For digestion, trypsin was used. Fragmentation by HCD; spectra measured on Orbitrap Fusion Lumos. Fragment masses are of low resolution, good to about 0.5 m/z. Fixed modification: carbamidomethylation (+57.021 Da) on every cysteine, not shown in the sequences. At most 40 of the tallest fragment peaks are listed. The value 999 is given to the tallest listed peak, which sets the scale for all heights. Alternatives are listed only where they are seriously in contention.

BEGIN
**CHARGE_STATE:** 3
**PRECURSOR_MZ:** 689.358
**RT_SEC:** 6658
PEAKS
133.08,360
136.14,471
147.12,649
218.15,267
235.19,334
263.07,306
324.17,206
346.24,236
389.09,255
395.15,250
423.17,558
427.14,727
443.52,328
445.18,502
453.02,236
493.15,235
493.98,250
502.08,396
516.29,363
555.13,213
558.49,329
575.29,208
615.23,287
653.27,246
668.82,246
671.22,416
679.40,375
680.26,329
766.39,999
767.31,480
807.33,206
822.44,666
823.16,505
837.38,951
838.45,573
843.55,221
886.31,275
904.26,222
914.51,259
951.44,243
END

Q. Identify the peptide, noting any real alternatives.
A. VYCPPEASVLLASYAVQAK - 0.99

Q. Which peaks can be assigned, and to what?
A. imm(Y) 136.14, y1 147.12, y2 218.15, a2 235.19, b2 263.07, y3 346.24, a3 395.15, b3 423.17, y4 445.18, b9-H2O++ 493.15, b9++ 502.08, y5 516.29, b11++ 615.23, y6 679.40, y7 766.39, y7 isotope 767.31, y16++ 822.44, y8 837.38, y8 isotope 838.45, b8-H2O 886.31, b8 904.26, b18-H2O++ 951.44

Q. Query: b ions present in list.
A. b2, b3, b8, b9 and b11.